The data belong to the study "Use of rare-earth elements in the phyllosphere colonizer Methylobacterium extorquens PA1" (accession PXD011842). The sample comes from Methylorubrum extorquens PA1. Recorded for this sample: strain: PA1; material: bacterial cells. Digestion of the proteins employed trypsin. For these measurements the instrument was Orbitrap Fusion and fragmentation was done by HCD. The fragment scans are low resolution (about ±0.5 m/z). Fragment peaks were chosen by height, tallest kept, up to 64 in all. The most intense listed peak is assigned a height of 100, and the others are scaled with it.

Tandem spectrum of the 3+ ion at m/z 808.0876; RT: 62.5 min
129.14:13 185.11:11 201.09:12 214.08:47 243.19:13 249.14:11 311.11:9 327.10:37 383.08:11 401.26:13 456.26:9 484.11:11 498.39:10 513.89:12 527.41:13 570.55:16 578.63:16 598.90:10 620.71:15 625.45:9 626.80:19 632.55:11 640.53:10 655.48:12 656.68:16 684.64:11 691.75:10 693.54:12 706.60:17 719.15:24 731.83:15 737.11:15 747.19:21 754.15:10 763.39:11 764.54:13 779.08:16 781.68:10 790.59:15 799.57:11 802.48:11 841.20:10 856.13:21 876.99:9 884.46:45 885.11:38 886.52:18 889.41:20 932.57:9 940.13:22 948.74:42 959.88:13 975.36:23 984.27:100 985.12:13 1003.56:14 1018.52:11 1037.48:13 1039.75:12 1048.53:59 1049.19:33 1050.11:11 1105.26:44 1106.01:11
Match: (carb)-AVLEAQGSVLTNKYAEGYPGRR
Conf.: good
Chemical formula: C105H168N32O34
Theoretical neutral mass: 2421.2401 Da
Mass error: +0.4 ppm
Bonds covered: 11 of 21
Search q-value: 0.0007
Organism: Methylorubrum extorquens
Observed mass: 2421.241 Da
Annotation:
129.14 13 unassigned
185.11 11 unassigned
201.09 12 unassigned
214.08 47 b2
243.19 13 y4^2
249.14 11 unassigned
311.11 9 unassigned
327.10 37 b3
383.08 11 unassigned
401.26 13 unassigned
456.26 9 b4
484.11 11 unassigned
498.39 10 unassigned
513.89 12 unassigned
527.41 13 b5
570.55 16 unassigned
578.63 16 unassigned
598.90 10 y10^2
620.71 15 unassigned
625.45 9 unassigned
626.80 19 unassigned
632.55 11 unassigned
640.53 10 unassigned
655.48 12 b6
656.68 16 y18^3
684.64 11 unassigned
691.75 10 unassigned
693.54 12 unassigned
706.60 17 y12^2
719.15 24 unassigned
731.83 15 unassigned
737.11 15 unassigned
747.19 21 unassigned
754.15 10 unassigned
763.39 11 y13^2
764.54 13 unassigned
779.08 16 unassigned
781.68 10 unassigned
790.59 15 unassigned
799.57 11 b8
802.48 11 unassigned
841.20 10 unassigned
856.13 21 y15^2
876.99 9 unassigned
884.46 45 y16^2
885.11 38 unassigned
886.52 18 unassigned
889.41 20 unassigned
932.57 9 unassigned
940.13 22 unassigned
948.74 42 y17^2
959.88 13 unassigned
975.36 23 unassigned
984.27 100 y18^2
985.12 13 unassigned
1003.56 14 unassigned
1018.52 11 unassigned
1037.48 13 unassigned
1039.75 12 unassigned
1048.53 59 y19^2
1049.19 33 unassigned
1050.11 11 unassigned
1105.26 44 y20^2
1106.01 11 unassigned